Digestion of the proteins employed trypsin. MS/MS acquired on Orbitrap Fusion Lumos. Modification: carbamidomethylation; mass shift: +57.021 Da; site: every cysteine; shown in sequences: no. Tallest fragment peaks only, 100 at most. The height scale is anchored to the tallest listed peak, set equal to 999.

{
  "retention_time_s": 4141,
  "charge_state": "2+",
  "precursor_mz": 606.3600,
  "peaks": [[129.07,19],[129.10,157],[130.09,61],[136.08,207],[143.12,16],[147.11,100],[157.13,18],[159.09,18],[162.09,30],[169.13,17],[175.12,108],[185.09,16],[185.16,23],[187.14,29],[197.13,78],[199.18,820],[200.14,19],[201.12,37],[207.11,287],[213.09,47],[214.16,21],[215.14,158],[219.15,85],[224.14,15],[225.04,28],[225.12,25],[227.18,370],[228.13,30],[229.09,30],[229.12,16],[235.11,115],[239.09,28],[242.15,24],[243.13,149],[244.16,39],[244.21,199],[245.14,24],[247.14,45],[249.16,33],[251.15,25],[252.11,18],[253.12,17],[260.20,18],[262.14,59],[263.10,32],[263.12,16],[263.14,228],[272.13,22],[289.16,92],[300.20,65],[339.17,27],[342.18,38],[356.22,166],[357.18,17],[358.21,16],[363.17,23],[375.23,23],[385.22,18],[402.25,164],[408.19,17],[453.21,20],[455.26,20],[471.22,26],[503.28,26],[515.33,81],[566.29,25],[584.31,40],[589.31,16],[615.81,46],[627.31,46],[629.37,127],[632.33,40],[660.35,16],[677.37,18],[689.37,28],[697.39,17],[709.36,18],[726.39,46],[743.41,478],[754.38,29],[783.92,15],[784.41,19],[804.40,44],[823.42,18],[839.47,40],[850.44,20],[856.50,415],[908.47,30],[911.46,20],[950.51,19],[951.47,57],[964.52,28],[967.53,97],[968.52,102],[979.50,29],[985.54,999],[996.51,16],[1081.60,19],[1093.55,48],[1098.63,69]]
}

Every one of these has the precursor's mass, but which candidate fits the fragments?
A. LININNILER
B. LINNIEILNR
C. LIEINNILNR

Answer: C

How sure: very strong
Fragment matches: 175.12 [y1]; 199.18 [a2]; 200.14 [int. IN-CO]; 215.14 [int. IE-CO]; 225.12 [int. IE-H2O]; 227.18 [b2]; 228.13 [int. IN]; 229.09 [int. NN]; 243.13 [int. IE]; 272.13 [y2-NH3]; 289.16 [y2]; 339.17 [int. EIN-H2O]; 342.18 [int. INN]; 356.22 [b3]; 357.18 [int. EIN]; 385.22 [y3-NH3]; 402.25 [y3]; 455.26 [int. INNI]; 471.22 [int. EINN]; 515.33 [y4]; 629.37 [y5]; 697.39 [b6]; 726.39 [y6-NH3]; 743.41 [y6]; 839.47 [y7-NH3]; 856.50 [y7]; 967.53 [y8-H2O]; 968.52 [y8-NH3]; 985.54 [y8]; 1081.60 [y9-NH3]; 1098.63 [y9]
Likely co-fragmented peptide: SFQILHNAYLEQIDK (3+, m/z 606.99): 147.11 [y1]; 235.11 [b2]; 262.14 [y2]; 363.17 [b3]; 375.23 [y3]; 503.28 [y4]; 632.33 [y5]; 908.47 [y7]; 979.50 [y8]; 1093.55 [y9]